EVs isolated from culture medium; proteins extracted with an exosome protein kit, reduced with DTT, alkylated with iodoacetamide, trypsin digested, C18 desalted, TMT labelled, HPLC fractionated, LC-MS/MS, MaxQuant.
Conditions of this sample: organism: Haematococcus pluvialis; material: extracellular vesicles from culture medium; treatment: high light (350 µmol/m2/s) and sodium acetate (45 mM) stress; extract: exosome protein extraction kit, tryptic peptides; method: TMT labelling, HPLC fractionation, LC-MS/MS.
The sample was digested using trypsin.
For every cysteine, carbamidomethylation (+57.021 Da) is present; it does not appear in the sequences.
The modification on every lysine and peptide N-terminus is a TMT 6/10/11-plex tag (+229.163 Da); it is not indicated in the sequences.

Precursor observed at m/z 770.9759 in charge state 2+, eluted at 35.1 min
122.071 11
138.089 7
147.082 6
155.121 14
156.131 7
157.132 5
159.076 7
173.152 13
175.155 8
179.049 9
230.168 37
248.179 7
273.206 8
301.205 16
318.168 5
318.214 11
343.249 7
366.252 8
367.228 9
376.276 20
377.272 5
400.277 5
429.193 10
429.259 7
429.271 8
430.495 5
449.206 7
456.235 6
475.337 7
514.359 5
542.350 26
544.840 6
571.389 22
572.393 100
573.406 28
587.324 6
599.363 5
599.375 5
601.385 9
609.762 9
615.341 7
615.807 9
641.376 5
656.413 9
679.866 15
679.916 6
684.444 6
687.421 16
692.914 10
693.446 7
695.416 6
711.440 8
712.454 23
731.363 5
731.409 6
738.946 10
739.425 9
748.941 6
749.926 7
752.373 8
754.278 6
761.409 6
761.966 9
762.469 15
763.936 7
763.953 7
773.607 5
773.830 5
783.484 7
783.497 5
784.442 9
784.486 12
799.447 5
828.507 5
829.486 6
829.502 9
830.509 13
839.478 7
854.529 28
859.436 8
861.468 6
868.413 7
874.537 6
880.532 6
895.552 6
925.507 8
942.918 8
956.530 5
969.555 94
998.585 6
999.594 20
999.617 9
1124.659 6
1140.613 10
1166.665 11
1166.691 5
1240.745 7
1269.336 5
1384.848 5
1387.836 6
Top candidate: AQLGLAADPVK [99%]
PTMs: only the fixed ones
Theoretical neutral mass: 1539.9390 Da
Share of listed intensity explained: 42%
Bond coverage: 10 of 10
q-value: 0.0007
Explained peaks: y3 572.393 | b8 969.555 | cleaved tag 230.168 | b7 854.529 | b3 542.350 | b5 712.454 | y1 376.276 | y8 999.594 | b1 301.205 | y4 687.421 | parent-NH3²⁺ 762.469 | y6 829.502 | parent-H2O²⁺ 761.966 | b2 429.271 | y2 475.337 | y10 1240.745 | b5-NH3 695.416 | b6 783.497 | b4 599.375 | a3 514.359